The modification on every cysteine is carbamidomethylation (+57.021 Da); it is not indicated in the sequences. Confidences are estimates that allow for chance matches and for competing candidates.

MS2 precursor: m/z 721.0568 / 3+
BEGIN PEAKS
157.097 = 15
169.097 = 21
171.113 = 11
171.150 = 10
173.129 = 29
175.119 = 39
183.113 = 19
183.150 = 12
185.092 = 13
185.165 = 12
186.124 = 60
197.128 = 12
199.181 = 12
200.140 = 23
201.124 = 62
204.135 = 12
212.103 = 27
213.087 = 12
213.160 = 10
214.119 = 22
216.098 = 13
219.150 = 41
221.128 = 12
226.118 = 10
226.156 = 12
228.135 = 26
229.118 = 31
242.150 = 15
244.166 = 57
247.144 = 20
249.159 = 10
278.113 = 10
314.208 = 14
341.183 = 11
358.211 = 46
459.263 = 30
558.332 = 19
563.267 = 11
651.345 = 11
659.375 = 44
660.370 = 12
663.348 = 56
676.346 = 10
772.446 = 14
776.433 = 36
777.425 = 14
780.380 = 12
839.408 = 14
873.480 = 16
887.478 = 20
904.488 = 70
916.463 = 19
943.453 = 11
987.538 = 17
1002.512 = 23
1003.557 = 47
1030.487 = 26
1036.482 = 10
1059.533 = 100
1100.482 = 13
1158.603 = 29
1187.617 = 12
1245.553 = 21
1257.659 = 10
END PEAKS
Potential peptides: {"KFTASAGIQVVGDDLTVTNPK": "99%"}
Monoisotopic mass: 2160.1426 Da | Precursor mass error: +2.7 ppm | Source protein: Alpha-enolase (ENO1, P06733) | Stretches of unproven order: K1-G7, P20-K21
Interpreted peaks:
157.097	internal-VG
171.113	internal-GI
173.129	internal-TV-CO
183.113	internal-TV-H2O
200.140	internal-QV-CO
201.124	internal-TV
212.103	internal-NP
216.098	internal-TN
221.128	y4-H2O++
226.156	y2-H2O
228.135	internal-QV
229.118	internal-DL
242.150	internal-IQ
244.166	y2
314.208	internal-LTV
341.183	y3-NH3
358.211	y3
459.263	y4
558.332	y5
659.375	y6
663.348	b7
772.446	y7
776.433	b8
887.478	y8
904.488	b9
1002.512	y9
1003.557	b10
1059.533	y10
1158.603	y11
1257.659	y12

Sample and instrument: The analysed material came from Homo sapiens. Sample details: material: cell line; strain: HEYA8. Peptides were fragmented with HCD.